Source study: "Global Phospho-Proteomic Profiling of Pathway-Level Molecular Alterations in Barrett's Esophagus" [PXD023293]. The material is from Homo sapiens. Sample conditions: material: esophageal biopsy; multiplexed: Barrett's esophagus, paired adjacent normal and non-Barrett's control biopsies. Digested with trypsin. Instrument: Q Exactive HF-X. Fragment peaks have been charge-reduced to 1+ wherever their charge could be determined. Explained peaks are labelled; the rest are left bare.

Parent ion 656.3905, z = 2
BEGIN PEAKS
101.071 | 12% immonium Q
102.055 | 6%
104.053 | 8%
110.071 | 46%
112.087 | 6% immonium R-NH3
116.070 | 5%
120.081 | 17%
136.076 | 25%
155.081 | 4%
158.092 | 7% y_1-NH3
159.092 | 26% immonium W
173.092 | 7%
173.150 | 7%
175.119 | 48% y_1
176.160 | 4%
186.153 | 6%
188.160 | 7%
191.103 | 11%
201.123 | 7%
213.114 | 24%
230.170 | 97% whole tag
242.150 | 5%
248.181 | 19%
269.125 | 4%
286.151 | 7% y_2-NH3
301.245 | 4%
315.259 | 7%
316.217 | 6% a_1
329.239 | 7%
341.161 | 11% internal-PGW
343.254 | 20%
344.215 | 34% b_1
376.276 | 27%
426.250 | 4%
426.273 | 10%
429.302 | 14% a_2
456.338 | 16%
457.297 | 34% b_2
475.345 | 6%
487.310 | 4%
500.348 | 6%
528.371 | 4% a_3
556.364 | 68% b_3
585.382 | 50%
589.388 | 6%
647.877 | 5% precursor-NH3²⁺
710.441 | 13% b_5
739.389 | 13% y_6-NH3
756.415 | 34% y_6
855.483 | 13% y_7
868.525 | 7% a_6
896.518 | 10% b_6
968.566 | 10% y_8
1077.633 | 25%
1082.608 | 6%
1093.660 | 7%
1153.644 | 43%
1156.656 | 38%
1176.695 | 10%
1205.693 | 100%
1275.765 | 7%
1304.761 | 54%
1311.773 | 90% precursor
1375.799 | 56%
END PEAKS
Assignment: (+229.16)-NIVPGWLQR (prob. 99%)
Chemical formula: C58[13C]4H99N16[15N]O14
Precursor error: +0.2 ppm
Share of listed intensity explained: 44%
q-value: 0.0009
From protein: Nuclear pore complex protein Nup153 (NUP153, P49790)
Protein positions: 49-57
Organism: Homo sapiens
Precursor neutral mass: 1310.766 Da